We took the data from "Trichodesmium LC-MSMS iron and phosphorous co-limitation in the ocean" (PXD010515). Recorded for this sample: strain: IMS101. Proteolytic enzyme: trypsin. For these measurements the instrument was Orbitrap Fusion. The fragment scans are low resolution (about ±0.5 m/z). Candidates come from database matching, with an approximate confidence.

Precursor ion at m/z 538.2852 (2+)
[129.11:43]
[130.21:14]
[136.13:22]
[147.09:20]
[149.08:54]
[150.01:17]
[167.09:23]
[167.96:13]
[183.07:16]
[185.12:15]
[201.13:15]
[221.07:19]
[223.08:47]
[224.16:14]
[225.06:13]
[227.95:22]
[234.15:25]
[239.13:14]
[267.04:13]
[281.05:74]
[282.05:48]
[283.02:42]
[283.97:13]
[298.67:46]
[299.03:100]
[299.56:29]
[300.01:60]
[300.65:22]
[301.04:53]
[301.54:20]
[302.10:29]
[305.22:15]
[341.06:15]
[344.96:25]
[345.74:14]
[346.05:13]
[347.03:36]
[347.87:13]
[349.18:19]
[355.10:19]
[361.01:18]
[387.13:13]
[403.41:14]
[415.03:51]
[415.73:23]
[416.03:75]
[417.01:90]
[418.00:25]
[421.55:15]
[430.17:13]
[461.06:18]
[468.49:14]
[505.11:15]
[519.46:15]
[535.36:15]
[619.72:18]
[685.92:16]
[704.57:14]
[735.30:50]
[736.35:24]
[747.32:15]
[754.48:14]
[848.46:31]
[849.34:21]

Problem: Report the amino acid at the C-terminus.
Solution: Lysine, written K.

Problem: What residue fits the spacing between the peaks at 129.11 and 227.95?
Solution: gap=98.84; residue=valine (V); residue mass=99.07

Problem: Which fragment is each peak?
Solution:
y7	735.30
b2	129.11
y8	848.46
y2	234.15
y7 M+1	736.35
b3	227.95
y8 M+1	849.34
y1	147.09
y3	349.18
y5	535.36
b4	341.06

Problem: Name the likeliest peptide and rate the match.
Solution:
1. GAVIAESVDSK, probability 99%

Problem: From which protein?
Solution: Methyl-accepting chemotaxis sensory transducer with GAF sensor (Tery_0715, Q118C6), residues 324 to 334.

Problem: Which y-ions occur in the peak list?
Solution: y1, y2, y3, y5, y7 and y8.

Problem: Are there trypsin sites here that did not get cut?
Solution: Zero missed sites.

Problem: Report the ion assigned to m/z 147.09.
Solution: The peak at m/z 147.09 is assigned to y1, which represents the last residue (K), charge 1+.